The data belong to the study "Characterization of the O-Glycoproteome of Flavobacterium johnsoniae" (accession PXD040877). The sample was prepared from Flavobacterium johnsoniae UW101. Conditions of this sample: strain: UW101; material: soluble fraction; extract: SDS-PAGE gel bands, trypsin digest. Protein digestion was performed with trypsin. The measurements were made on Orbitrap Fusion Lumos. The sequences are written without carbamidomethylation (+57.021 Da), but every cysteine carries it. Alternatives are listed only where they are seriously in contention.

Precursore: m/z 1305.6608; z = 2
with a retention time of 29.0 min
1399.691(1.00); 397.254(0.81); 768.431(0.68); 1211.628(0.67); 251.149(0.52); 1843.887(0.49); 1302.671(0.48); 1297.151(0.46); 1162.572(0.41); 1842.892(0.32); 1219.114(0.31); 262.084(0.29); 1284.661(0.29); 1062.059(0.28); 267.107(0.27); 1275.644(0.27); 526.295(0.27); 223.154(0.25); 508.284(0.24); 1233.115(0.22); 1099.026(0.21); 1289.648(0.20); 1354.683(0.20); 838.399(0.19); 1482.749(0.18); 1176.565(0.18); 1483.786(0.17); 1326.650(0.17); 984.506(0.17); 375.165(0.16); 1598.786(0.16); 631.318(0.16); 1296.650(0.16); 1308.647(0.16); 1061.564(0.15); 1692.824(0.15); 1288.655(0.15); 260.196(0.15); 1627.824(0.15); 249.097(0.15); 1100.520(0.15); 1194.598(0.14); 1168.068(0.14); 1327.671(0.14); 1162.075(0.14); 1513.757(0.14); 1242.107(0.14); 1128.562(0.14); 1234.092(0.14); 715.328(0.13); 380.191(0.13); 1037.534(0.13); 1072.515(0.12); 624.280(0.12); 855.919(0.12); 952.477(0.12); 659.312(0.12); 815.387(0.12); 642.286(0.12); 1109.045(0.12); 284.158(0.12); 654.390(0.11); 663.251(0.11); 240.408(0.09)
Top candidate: TCLNGLLIQDRN(deam)NITDNKEHLK [fairly confident, 95%]
Formula: C109H184N34O38S; Share of listed intensity explained: 64%; Protein: Bifunctional purine biosynthesis protein PurH (purH, A5FJX9); Position in protein: 360-381; Residues whose order the peaks leave open: T1-C2, G5-L6, L7-D10, N13-I14, T15-D16, L21-K22
Fragment annotation: b12 at 1399.691; y3 at 397.254; y6 at 768.431; y10 at 1211.628; internal HL at 251.149; b16 iso1 at 1843.887; precursor-NH3++ at 1297.151; b16 at 1842.892; b2 at 262.084; b11 at 1284.661; y18++ iso1 at 1062.059; internal EH at 267.107; y4 at 526.295; internal HL-CO at 223.154; y4-H2O at 508.284; b19-NH3++ at 1099.026; y12 at 1482.749; y11 at 1326.650; y8 at 984.506; b3 at 375.165; a6 at 631.318; precursor-H2O++ at 1296.650; y11-H2O at 1308.647; y18++ at 1061.564; y2 at 260.196; internal EH-H2O at 249.097; y10-NH3 at 1194.598; b10 at 1128.562; internal EHL at 380.191; b15-NH3++ at 855.919; b6 at 659.312; b6-NH3 at 642.286; y5 at 654.390